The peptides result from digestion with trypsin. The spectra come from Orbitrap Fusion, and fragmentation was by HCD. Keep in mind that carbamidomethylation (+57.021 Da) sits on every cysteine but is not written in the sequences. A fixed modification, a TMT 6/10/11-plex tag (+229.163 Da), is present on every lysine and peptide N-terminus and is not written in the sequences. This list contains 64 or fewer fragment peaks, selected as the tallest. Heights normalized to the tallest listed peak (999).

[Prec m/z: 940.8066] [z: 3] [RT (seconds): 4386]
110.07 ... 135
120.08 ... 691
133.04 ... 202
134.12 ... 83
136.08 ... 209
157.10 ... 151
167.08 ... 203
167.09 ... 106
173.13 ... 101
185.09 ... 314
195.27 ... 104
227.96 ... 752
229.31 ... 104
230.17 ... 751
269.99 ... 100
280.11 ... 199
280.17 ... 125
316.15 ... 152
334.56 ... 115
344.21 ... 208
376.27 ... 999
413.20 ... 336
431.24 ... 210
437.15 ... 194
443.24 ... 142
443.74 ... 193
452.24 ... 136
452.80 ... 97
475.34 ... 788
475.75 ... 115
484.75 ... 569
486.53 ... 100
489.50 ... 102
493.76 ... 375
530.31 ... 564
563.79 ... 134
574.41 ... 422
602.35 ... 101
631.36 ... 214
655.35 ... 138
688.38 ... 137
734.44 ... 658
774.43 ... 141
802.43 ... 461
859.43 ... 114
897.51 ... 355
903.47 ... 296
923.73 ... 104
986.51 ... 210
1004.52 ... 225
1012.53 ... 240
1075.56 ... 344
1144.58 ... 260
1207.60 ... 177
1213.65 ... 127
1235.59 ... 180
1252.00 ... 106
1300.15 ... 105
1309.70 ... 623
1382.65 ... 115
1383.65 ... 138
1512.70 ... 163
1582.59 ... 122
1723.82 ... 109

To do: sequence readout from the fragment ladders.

The neutral mass calculated from the precursor m/z 940.8066 and charge 3+ is 2819.398 Da.

y ladder from the C-terminus, baseline water + proton = 19.018:
y1 376.27: +357.25 = K(+229.16)
y2 475.34: +99.07 = V
y3 574.41: +99.07 = V
y4 734.44: +160.03 = C(+57.02)
y5 897.51: +163.07 = Y
y6 1012.53: +115.02 = D
y(n) 1309.70: +297.17 = an unassigned stretch
MH+ exceeds the last y ion by 1510.71, corresponding to an unassigned stretch

b fragments, read from the N-terminus, starting with one proton (1.007):
b1 344.21: +343.20 = N with the terminal +229.16
b2 431.24: +87.03 = S
b3 530.31: +99.07 = V
b4 631.36: +101.05 = T
b5 688.38: +57.02 = G
b6 802.43: +114.05 = N
b7 903.47: +101.04 = T
b8 1004.52: +101.05 = T
b9 1075.56: +71.04 = A
b10 1235.59: +160.03 = C(+57.02)
b11 1382.65: +147.06 = F

Given the precursor mass, the b ion at 1382.65 and the y ion at 1309.70 break bonds that are 129.06 apart: E

Result: NSVTGNTTACFE<297.17>DYCVVK, incomplete where a mass is shown.

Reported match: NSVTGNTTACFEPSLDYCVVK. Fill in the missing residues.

297.17 = PSL (calculated 297.169)
Whole peptide: calculated 2819.388 Da, measured 2819.398.

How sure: very high
Peak assignments:
  376.27 y1
  475.34 y2
  230.17 intact tag
  120.08 Imm-F
  734.44 y4
  1309.70 y9
  530.31 b3
  802.43 b6
  574.41 y3
  897.51 y5
  1075.56 b9
  413.20 internal PSLD
  185.09 internal PS
  903.47 b7
  1012.53 y6
  1004.52 b8
  631.36 b4
  986.51 b8-H2O
  431.24 b2
  136.08 Imm-Y
  344.21 b1
  167.08 internal PS-H2O
  133.04 Imm-C(cam)
  437.15 internal CFE
  1235.59 b10
  1207.60 a10
  316.15 internal SLD
  157.10 internal PS-CO
  774.43 a6
  1383.65 b11 M+1
  655.35 y9(2+)
  688.38 b5
  1382.65 b11